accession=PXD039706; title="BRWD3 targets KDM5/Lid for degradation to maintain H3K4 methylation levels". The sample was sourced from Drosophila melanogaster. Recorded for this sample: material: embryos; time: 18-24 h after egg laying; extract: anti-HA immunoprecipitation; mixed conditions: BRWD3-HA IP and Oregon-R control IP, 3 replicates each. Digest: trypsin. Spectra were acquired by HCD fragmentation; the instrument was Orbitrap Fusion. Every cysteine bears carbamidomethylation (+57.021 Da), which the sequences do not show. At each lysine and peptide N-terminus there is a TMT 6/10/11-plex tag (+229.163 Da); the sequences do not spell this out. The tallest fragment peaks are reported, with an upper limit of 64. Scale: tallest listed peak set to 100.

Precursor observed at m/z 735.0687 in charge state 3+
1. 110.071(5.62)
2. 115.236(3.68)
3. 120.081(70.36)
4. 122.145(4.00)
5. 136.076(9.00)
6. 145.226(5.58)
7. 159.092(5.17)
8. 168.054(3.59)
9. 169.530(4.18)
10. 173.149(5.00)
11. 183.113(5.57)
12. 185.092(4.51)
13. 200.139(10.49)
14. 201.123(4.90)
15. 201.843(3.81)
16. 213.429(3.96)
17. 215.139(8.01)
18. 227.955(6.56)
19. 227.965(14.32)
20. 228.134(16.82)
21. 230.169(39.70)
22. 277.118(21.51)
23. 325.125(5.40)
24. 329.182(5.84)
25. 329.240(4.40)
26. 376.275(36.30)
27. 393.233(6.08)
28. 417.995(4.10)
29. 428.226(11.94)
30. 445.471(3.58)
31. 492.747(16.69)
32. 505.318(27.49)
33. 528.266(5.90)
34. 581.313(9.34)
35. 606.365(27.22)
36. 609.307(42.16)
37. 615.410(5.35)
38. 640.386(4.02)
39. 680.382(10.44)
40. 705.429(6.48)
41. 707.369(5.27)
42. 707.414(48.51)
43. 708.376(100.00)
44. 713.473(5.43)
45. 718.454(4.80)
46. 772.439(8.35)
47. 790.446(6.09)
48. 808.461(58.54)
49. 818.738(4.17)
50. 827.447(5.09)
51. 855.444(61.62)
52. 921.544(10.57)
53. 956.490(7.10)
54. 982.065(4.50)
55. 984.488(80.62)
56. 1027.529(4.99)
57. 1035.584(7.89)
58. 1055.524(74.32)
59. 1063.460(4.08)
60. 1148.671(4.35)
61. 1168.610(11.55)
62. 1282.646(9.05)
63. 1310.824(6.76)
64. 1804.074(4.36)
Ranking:
#1 YSEVFEAINITTTEK (confidence 0.99)
Modified residues: only the fixed ones
Theoretical neutral mass: 2202.1826 Da
Precursor mass error: +0.8 ppm
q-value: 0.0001
Species: Drosophila melanogaster
Observed mass: 2202.184 Da
Marked peaks: 120.081 imm F | 136.076 imm Y | 200.139 IN-28 internal | 215.139 IT internal | 228.134 IN internal | 230.169 whole tag | 277.118 FE internal | 329.182 NIT internal | 376.275 y1 | 393.233 b1 | 505.318 y2 | 581.313 a3 | 606.365 y3 | 609.307 b3 | 680.382 a4 | 707.414 y4 | 708.376 b4 | 790.446 y5-18 | 808.461 y5 | 827.447 a5 | 855.444 b5 | 921.544 y6 | 956.490 a6 | 984.488 b6 | 1027.529 a7 | 1035.584 y7 | 1055.524 b7 | 1148.671 y8 | 1168.610 b8 | 1282.646 b9